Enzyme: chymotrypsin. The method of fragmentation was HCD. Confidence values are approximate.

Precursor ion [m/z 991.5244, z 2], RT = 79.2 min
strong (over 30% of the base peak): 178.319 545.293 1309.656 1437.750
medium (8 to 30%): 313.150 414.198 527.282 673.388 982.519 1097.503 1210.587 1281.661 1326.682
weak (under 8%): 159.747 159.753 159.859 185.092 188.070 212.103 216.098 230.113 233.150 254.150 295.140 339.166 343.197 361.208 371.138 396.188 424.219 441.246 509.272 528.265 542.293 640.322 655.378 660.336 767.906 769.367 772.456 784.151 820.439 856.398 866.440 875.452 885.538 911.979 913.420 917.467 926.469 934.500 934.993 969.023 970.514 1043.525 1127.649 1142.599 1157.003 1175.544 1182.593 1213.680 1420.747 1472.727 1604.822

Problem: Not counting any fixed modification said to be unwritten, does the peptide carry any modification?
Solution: The answer is yes: acetylation on the N-terminus.

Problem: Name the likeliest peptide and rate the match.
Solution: {"[Acetyl]-EVQLQESGPSLVKPSQTL": "99%"}

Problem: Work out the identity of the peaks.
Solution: {"int. PS": 185.092, "int. QT-H2O": 212.103, "int. SQ": 216.098, "int. QT": 230.113, "y2": 233.150, "int. PSQ-H2O": 295.140, "int. PSQ": 313.150, "y3-H2O": 343.197, "y3": 361.208, "int. PSQT": 414.198, "int. KPSQ": 441.246, "y5-H2O": 527.282, "y5-NH3": 528.265, "y5": 545.293, "b5": 640.322, "y6-H2O": 655.378, "y6": 673.388, "b14 2+": 767.906, "b6": 769.367, "y7": 772.456, "b7": 856.398, "b16-H2O 2+": 866.440, "b16 2+": 875.452, "y8": 885.538, "b8": 913.420, "b17-NH3 2+": 917.467, "parent-H2O 2+": 982.519, "b10": 1097.503, "a11": 1182.593, "b11": 1210.587, "y12": 1213.680, "a12": 1281.661, "b12": 1309.656, "b13-NH3": 1420.747, "b13": 1437.750, "b15-NH3": 1604.822}

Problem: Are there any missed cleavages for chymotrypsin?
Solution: Missed after L4 and L11; count 2.

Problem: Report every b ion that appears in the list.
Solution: b5, b6, b7, b8, b10, b11, b12, b13, b14 and b16.

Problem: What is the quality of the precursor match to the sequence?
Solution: Against the calculated m/z of 991.5257, the error is -1.3 ppm.